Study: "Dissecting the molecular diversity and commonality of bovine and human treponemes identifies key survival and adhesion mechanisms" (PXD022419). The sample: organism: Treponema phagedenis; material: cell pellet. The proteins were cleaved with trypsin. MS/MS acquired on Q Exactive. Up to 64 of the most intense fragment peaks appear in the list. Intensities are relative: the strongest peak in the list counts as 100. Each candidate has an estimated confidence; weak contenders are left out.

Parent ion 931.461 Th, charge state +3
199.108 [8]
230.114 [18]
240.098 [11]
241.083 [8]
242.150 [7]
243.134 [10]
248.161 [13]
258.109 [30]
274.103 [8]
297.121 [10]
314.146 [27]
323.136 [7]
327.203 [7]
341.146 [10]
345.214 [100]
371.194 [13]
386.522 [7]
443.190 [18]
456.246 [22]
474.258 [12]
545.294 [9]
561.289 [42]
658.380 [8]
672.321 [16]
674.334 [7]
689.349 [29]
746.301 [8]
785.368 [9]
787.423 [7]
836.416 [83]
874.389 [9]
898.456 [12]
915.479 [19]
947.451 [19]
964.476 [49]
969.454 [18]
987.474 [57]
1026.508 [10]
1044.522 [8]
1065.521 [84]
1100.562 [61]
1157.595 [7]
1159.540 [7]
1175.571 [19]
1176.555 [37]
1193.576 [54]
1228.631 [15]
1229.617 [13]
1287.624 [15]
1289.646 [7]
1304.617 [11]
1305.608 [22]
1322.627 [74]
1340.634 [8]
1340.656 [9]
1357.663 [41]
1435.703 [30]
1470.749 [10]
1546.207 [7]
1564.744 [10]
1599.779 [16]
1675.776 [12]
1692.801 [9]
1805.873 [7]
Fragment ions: 199.11 internal PT; 230.11 internal QT; 240.10 internal QE-H2O; 242.15 internal IQ; 243.13 internal EL; 248.16 y2; 258.11 internal QE; 297.12 b3-NH3; 314.15 b3; 327.20 y3-H2O; 345.21 y3; 371.19 internal IQE; 443.19 b4; 456.25 y4-H2O; 474.26 y4; 561.29 y5; 672.32 y6-NH3; 689.35 y6; 746.30 b7; 836.42 y7; 874.39 b8; 947.45 y8-NH3; 964.48 y8; 969.45 b9-H2O; 987.47 b9; 1065.52 y9; 1100.56 b10; 1176.56 y10-NH3; 1193.58 y10; 1228.63 b11; 1304.62 y11-H2O; 1305.61 y11-NH3; 1322.63 y11; 1340.63 b12-NH3; 1357.66 b12; 1435.70 y12; 1470.75 b13; 1564.74 y13; 1599.78 b14; 1675.78 y14-NH3; 1692.80 y14; 1805.87 y15
Suggested sequence: NAQESTDKLIQELEQTQFQSEPTK (very strong)
Calculated monoisotopic mass: 2791.3512 Da | Intensity explained: 84% | Bond coverage: 18 of 23 | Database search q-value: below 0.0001 | Protein: Uncharacterized protein (TPHV1_510029, A0A0B7GZA2) | Location: 160-183 | Neutral mass: 2791.361 Da